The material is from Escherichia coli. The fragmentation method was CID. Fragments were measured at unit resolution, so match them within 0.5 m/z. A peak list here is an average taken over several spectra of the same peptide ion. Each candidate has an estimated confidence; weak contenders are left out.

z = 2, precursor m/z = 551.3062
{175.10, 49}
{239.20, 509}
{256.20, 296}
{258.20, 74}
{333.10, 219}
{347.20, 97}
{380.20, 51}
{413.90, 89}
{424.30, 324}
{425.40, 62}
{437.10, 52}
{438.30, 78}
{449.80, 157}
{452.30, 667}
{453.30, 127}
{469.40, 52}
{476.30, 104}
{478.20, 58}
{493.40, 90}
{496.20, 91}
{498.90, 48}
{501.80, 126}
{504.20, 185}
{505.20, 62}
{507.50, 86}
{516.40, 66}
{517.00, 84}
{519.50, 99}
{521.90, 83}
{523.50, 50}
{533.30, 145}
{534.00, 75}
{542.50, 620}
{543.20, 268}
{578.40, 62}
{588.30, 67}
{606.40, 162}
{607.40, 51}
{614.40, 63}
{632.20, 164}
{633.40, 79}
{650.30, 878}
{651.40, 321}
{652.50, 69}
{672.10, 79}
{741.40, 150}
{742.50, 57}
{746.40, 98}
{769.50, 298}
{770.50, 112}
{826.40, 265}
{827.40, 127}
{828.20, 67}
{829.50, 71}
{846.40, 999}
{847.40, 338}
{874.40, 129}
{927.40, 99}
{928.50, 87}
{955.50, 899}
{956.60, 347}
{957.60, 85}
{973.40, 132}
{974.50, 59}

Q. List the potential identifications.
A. VRPVPGYGEK (prob. 99%)

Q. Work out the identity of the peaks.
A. 239.20 [b2-NH3], 256.20 [b2], 258.20 [y2-H2O], 333.10 [y3], 413.90 [b8²⁺], 452.30 [b4], 453.30 [b4+i], 478.20 [y4-H2O], 496.20 [y4], 501.80 [y9²⁺], 542.50 [prec-H2O²⁺], 578.40 [a6], 588.30 [b6-H2O], 606.40 [b6], 607.40 [b6+i], 650.30 [y6], 651.40 [y6+i], 741.40 [a7], 769.50 [b7], 770.50 [b7+i], 826.40 [b8], 827.40 [b8+i], 829.50 [y8-NH3], 846.40 [y8], 847.40 [y8+i], 955.50 [b9], 956.60 [b9+i]

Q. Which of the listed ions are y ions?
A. y3, y4, y6, y8 and y9.

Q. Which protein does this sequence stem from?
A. Luciferase-like monooxygenase (yhbW, P0ADV5), residues 155 to 164.

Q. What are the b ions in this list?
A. b2, b4, b6, b7, b8 and b9.

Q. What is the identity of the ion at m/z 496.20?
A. m/z: 496.20 | Ion: y4 | Description: the last 4 residues (YGEK), charge 1+